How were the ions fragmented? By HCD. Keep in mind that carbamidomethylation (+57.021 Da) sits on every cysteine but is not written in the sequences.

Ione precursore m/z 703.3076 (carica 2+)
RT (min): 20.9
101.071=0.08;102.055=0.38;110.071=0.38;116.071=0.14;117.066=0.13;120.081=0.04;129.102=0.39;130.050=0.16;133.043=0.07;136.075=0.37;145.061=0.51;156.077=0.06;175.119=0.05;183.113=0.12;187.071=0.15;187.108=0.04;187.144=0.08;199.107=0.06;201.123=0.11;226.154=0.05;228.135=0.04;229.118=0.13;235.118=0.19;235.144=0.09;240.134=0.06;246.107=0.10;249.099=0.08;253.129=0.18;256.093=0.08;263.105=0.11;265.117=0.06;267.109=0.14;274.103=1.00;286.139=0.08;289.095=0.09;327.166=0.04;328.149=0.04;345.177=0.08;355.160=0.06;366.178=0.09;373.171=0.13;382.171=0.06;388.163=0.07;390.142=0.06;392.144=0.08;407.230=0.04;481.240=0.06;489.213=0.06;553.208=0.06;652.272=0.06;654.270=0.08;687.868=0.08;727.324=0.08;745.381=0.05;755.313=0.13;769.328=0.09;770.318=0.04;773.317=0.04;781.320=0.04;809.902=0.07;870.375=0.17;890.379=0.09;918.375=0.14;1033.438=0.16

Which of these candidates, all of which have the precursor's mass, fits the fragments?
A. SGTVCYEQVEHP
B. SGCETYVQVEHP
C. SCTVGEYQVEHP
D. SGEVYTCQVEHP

Answer: D

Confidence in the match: near certain
Identified fragments: 101.07: Imm-Q, 102.06: Imm-E, 110.07: Imm-H, 116.07: y1, 117.07: a2, 133.04: Imm-C(cam), 136.08: Imm-Y, 145.06: b2, 187.07: int(GE), 201.12: int(EV-CO), 228.14: int(QV), 229.12: int(EV), 235.12: y2-H2O, 246.11: a3, 249.10: int(EH-H2O), 253.13: y2, 256.09: b3-H2O, 265.12: int(YT), 267.11: int(EH), 274.10: b3, 286.14: int(GEV), 289.10: int(CQ), 345.18: a4, 355.16: b4-H2O, 366.18: int(VEH), 373.17: b4, 382.17: y3, 388.16: int(CQV), 390.14: int(TCQ), 481.24: y4, 489.21: int(TCQV), 553.21: int(YTCQ), 769.33: y6, 870.38: y7, 1033.44: y8